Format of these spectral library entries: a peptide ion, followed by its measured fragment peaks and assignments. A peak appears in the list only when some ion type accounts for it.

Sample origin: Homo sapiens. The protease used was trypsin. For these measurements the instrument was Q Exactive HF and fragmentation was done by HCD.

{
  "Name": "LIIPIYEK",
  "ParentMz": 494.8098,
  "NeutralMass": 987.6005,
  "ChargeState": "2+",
  "mass": [129.102, 130.086, 136.076, 147.113, 199.180, 227.175, 374.208, 439.218, 631.341, 649.356, 744.426, 762.440],
  "I": [210, 164, 145, 260, 908, 600, 129, 393, 610, 673, 1000, 310],
  "annotation": ["y1-H2O", "y1-NH3", "imm(Y)", "y1", "a2", "b2", "int(PIY)", "y3", "y5-H2O", "y5", "y6-H2O", "y6"]
}
ID confidence: very strong, 98%